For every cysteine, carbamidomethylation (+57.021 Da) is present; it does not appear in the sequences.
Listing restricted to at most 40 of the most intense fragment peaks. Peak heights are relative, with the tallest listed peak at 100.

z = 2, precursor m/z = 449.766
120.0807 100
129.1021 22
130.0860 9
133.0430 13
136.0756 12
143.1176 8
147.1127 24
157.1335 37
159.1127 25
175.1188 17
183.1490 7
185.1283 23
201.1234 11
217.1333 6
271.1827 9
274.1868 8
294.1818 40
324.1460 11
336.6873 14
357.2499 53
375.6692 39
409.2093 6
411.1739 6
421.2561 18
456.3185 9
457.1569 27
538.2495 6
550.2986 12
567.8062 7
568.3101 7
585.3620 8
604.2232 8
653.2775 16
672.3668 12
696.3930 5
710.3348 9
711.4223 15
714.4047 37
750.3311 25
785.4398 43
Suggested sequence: LAEEVPLK (almost certain)
Modifications: none
Formula: C41H71N9O13
Calculated monoisotopic mass: 897.5171 Da
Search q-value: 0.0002
Source protein: Insulin-like growth factor 2 mRNA-binding protein 2 (Igf2bp2, Q5SF07)
Location: 264-271
Taxon: Mus musculus
Order taken from the database: P6-L7
Peak identities:
ion	m/z
y1	147.1127
y3	357.2499
y4	456.3185
y5	585.3620
y6	714.4047
y7	785.4398
b2	185.1283
y1-H2O	129.1021
y1-NH3	130.0860
y6-H2O	696.3930
a2	157.1335

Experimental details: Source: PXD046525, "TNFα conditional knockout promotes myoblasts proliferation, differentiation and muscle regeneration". The origin of the sample is Mus musculus. Conditions of this sample: material: primary myoblasts; genotype: floxed control (Tnf flox); time: 2 days differentiation; extract: cytoplasmic protein fraction. The peptides come from proteins digested with trypsin. MS instrument: Orbitrap Exploris 480 | fragmentation: HCD.